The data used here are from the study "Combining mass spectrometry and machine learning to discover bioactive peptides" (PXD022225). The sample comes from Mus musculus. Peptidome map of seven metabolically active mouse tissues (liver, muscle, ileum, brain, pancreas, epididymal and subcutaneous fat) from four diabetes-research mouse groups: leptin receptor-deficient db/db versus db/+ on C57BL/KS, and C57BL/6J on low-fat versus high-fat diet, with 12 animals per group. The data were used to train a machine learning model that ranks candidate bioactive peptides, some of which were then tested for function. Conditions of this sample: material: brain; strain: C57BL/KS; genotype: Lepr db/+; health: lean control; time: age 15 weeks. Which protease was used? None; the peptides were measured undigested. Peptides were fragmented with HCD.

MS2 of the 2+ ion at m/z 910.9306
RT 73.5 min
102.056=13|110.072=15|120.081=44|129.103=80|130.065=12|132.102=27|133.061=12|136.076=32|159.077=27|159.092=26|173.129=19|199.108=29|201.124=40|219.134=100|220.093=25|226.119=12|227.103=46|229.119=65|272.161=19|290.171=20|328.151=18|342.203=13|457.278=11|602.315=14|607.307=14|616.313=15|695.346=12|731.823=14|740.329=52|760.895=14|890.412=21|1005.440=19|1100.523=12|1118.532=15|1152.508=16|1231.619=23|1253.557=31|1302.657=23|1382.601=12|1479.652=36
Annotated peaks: y1+ +N = 133.061, y2+ +S = 220.093, y7+ = 890.412, y8+ +D = 1005.440, y9+ +F = 1152.508, y10+ +T = 1253.557, y11+ +E = 1382.601, y12+ +P = 1479.652, y12++ = 740.329, b2+ +ID = 229.119, b3+ +L = 342.203, y12-NH3++ = 731.823, a2+ = 201.124, PE-CO internal = 199.108, PE internal = 227.103, PET internal = 328.151, immonium E = 102.056, immonium F = 120.081, immonium W = 159.092
Putative peptide: IDLPETFDAREQWSN, probability 99%
Modifications: none
Elemental formula: C80H117N21O28
Theoretical neutral mass: 1819.8377 Da
Precursor error: +4.9 ppm
Intensity explained: 51%
Bonds covered: 9 of 14
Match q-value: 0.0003
Protein's organism: Mus musculus
Order not fixed by the main ion series: I1-D2, A9-W13